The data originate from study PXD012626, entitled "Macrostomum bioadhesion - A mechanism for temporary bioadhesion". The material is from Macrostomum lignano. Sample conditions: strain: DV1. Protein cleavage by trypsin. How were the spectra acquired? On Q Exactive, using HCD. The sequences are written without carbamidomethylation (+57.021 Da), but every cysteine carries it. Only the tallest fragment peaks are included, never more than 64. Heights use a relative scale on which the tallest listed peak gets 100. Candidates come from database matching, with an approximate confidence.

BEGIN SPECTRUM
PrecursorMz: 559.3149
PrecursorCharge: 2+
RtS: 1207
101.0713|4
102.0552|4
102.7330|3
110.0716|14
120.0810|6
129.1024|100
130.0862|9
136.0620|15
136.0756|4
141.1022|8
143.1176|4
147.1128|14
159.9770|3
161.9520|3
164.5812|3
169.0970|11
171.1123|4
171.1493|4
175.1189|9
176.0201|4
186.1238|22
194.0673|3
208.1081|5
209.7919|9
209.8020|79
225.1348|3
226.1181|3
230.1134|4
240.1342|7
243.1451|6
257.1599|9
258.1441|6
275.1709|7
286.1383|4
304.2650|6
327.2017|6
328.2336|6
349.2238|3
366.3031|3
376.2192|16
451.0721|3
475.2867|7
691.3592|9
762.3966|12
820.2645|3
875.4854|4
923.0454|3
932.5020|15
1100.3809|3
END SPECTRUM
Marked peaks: imm(Q) = 101.07, imm(E) = 102.06, y_1-H2O+ = 129.10, y_1-NH3+ = 130.09, y_1+ = 147.11, b_2-NH3+ = 169.10, b_2+ = 186.12, b_3-H2O+ = 225.13, b_3-NH3+ = 226.12, b_3+ = 243.15, y_2-H2O+ = 257.16, y_2-NH3+ = 258.14, y_2+ = 275.17, y_3+ = 376.22, y_4+ = 475.29, y_6+ = 691.36, y_7+ = 762.40, y_8+ = 875.49, y_9+ = 932.50
Top candidate: GKGLASEVTQK
Certainty: 99%
Modifications: none | Elemental formula: C47H84N14O17 | Bonds covered: 8 of 10 | Neutral mass: 1116.615 Da | Residues the ladder does not order: G1-K2, S6-E7